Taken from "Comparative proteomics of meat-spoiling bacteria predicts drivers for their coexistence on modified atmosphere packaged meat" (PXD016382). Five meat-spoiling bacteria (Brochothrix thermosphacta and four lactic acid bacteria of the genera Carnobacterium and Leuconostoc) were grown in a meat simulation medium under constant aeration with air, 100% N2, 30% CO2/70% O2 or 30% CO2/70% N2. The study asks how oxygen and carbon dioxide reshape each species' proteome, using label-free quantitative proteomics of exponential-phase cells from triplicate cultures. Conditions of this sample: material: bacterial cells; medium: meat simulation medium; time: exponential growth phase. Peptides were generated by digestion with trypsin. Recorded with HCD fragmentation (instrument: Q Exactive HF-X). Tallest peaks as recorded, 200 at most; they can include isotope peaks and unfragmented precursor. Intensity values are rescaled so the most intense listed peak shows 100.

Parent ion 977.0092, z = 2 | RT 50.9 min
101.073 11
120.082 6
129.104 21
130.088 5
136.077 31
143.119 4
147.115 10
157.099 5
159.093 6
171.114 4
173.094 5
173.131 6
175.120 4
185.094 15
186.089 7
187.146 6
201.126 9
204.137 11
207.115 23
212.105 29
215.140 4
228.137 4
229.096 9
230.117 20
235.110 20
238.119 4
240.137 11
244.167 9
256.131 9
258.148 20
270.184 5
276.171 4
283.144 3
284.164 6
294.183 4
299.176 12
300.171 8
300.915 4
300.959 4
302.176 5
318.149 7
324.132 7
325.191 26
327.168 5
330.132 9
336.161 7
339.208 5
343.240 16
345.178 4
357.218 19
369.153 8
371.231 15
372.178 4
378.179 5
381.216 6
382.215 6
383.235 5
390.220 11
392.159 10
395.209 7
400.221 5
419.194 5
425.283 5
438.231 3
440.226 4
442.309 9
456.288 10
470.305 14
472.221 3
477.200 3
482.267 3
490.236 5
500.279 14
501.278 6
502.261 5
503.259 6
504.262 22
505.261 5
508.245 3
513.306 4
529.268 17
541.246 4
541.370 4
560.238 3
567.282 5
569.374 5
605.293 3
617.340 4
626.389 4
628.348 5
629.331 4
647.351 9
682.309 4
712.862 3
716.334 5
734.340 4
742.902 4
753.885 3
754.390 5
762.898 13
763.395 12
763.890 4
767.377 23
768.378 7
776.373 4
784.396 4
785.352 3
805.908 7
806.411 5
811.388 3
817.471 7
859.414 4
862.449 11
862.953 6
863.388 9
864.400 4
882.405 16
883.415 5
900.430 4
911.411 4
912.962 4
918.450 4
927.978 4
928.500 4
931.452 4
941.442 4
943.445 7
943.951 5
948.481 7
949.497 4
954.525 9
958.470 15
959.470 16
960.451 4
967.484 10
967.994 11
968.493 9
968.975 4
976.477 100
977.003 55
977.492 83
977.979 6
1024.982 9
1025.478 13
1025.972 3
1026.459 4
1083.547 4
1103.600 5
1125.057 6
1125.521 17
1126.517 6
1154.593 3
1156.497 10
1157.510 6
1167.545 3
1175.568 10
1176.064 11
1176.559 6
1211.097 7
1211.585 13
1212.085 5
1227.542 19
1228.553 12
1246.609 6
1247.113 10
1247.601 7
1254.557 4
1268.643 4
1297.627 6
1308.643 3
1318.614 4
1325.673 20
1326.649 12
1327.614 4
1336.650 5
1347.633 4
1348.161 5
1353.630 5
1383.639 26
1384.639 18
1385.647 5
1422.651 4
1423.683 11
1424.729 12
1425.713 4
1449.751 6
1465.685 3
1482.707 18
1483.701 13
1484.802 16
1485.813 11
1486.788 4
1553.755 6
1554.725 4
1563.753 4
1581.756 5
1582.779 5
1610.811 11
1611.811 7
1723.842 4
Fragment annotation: 147.115 y1 +K | 204.137 y2 +G | 390.220 y3 +W | 504.262 y4 +N | 617.340 y5 +I | 817.471 y7 +SL | 954.525 y8 +H | 1268.643 y11 +NAE | 1325.673 y12 +G | 1424.729 y13 +V | 1610.811 y15 +GE | 805.908 y15²⁺ | 862.449 y16²⁺ +I | 230.117 b2 +(cam)-AT | 400.221 b4 +IG | 529.268 b5 +E | 1336.650 b13 | 1449.751 b14 +I | 129.104 y1-H2O | 130.088 y1-NH3 | 1308.643 y12-NH3 | 212.105 b2-H2O | 325.191 b3-H2O | 101.073 a1 | 977.003 precursor²⁺ | 159.093 immonium W | 505.261 y4 M+1 | 806.411 y15²⁺ M+1 | 862.953 y16²⁺ M+1 | 1611.811 y15 M+1
Peptide: (cam)-ATIGEVGNAEHSLINWGK
Match probability: 0.75